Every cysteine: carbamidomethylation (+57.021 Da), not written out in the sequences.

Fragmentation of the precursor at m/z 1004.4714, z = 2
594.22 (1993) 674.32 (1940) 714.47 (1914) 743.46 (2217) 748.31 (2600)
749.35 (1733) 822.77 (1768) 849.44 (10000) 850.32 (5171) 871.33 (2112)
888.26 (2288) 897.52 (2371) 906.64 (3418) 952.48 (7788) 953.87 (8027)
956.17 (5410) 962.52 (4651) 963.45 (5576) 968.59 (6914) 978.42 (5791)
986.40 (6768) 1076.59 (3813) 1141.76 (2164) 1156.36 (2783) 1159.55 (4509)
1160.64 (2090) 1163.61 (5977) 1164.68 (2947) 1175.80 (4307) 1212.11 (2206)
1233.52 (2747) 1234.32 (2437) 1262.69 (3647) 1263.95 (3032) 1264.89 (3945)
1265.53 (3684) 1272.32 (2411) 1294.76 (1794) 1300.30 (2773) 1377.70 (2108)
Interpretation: TISIESDVSNITDDDDLR
Chance of being right: 0.99
Chemical formula: C81H134N22O37
Matched intensity: 39%
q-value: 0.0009
Taxon: Saccharomyces cerevisiae
Residues the ladder does not order: S3-S6, D13-R18
Assignments: 748.31 y6, 849.44 y7, 850.32 y7 iso1, 897.52 y16++, 953.87 y17++, 962.52 y8, 1076.59 y9, 1159.55 b11, 1160.64 b11 iso1, 1163.61 y10, 1164.68 y10 iso1, 1262.69 y11, 1377.70 y12

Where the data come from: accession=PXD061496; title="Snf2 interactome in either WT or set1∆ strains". Organism(s): Saccharomyces cerevisiae. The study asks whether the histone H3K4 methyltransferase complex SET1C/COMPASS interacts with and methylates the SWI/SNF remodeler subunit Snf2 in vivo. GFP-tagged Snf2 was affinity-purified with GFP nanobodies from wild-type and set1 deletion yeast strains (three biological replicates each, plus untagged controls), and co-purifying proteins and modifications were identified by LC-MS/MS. The sample was digested using trypsin. The peptides were measured on Orbitrap Fusion. MS2 resolution: low (0.5 m/z tolerance).